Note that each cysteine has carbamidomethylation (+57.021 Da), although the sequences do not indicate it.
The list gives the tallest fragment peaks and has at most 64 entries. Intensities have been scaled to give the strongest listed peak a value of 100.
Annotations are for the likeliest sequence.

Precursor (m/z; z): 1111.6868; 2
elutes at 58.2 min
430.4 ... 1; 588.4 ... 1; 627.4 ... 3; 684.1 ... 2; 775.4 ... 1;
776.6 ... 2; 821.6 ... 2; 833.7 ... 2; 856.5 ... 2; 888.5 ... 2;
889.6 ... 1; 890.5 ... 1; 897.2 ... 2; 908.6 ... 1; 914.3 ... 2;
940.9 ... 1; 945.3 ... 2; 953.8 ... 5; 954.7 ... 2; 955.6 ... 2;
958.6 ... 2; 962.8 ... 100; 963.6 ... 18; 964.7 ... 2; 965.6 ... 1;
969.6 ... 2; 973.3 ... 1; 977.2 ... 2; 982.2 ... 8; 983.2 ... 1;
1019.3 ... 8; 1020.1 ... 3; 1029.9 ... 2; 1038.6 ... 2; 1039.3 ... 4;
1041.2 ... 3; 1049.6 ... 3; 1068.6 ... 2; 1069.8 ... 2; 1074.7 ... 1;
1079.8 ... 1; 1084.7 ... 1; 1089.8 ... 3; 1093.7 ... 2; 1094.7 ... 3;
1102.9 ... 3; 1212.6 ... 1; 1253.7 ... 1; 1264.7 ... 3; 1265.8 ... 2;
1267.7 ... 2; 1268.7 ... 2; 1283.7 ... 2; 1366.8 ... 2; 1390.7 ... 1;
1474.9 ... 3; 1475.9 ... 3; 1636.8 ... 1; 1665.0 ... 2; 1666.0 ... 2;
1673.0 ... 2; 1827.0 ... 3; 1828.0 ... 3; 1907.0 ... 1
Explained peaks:
955.6  y9
1264.7  y12
1474.9  y14
1827.0  y18
914.3  y18^2
962.8  y19^2
1019.3  y20^2
776.6  b16^2
982.2  b20^2
1038.6  b11-17
1102.9  precursor-18^2
1265.8  y12 iso1
1828.0  y18 iso1
Candidate: GKLPPGPTPLPVIGNILQIGIK (0.99)
Molecular formula: C105H180N26O26; Mass error: +1.3 ppm; Share of listed intensity explained: 55%; Cleavages seen: 8 of 21; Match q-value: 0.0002; Order not shown by the fragments: G1-K2, P5-T8, P9-L10, P11-I13, G14-I16, L17-G20, I21-K22

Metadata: Experimental condition: run type: standard; material: synthetic tryptic peptide pool. MS2 spectra: CID, acquired on Orbitrap Fusion ETD. Expect fragment mass errors of up to 0.5 m/z. Origin: chemical peptide synthesis.